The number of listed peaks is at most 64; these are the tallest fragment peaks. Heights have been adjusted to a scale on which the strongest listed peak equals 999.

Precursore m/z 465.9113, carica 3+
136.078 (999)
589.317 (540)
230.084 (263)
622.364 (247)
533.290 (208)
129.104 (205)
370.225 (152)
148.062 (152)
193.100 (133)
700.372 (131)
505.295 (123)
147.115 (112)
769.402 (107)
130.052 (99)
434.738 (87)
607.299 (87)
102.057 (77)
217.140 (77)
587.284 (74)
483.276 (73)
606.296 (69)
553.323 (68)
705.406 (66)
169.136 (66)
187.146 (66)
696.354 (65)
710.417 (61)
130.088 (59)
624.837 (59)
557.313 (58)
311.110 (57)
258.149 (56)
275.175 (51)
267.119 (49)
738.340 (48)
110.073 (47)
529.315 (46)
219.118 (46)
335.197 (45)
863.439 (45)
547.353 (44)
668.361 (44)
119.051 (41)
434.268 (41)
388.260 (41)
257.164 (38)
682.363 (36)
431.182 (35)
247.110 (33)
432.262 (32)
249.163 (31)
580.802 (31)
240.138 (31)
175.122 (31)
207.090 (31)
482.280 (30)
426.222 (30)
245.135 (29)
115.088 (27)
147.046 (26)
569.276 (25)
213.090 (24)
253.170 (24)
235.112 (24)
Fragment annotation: 148.062 (y1 +E); 431.182 (y4 +PDA); 587.284 (y5 +R); 700.372 (y6 +L); 863.439 (y7 +Y); 370.225 (b4); 533.290 (b5 +Y); 696.354 (b6 +Y); 483.276 (b8^2 +LR); 589.317 (b10^2 +PD); 624.837 (b11^2 +A); 130.052 (y1-H2O); 569.276 (y5-H2O); 682.363 (y6-H2O); 580.802 (b10-NH3^2); 505.295 (a5); 668.361 (a6); 213.090 (int. PD); 482.280 (int. LRPD); 102.057 (E immonium); 136.078 (Y immonium)
Match: RGVGYYLRPDAE, probability 99%
Molecular formula: C62H94N18O19; Error: +12.7 ppm; Bond coverage: 7 of 11; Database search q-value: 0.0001; Taxon: Leuconostoc gelidum; Neutral mass: 1394.712 Da

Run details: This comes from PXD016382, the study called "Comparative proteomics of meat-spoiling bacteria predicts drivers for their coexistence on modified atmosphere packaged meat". Sample details: material: bacterial cells; medium: meat simulation medium; time: exponential growth phase. Peptides were produced with trypsin as the protease. Tandem mass spectra were obtained on Q Exactive HF-X by means of HCD fragmentation.